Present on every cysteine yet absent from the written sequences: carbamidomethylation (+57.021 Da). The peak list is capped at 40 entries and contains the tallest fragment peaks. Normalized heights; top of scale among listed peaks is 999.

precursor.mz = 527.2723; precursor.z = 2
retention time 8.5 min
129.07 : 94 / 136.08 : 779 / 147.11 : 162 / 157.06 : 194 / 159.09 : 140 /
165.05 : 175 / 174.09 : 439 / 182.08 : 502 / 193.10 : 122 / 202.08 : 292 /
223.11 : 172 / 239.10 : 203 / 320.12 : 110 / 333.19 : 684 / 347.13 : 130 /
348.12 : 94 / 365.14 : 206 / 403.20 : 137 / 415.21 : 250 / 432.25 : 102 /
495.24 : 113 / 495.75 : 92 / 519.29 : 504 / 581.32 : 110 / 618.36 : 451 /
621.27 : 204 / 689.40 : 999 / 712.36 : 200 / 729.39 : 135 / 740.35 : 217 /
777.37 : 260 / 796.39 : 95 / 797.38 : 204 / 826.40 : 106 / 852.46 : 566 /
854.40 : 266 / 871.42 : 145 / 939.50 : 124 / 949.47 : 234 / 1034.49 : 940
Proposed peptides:
  NSYAVSVWK	99%
Mods: none
Monoisotopic mass: 1052.5291 Da
Error: +0.9 ppm
Share of listed intensity explained: 51%
Bonds covered: 7 of 8
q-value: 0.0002
Order not shown by the fragments: S6-V7
Assigned peaks: 136.08 [Y immonium], 147.11 [y(1)], 159.09 [W immonium], 174.09 [a(2)], 202.08 [b(2)], 333.19 [y(2)], 347.13 [b(3)-H2O], 348.12 [b(3)-NH3], 365.14 [b(3)], 519.29 [y(4)], 618.36 [y(5)], 689.40 [y(6)], 852.46 [y(7)], 939.50 [y(8)]

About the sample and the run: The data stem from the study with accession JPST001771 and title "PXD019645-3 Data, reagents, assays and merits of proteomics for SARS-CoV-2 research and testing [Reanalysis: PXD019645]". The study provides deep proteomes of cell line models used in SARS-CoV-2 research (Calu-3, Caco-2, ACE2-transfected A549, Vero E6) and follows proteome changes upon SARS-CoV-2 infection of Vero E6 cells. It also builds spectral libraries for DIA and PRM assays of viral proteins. Sample conditions: material: cells. Proteolytic enzyme: trypsin. Instrument of acquisition: Orbitrap Fusion Lumos.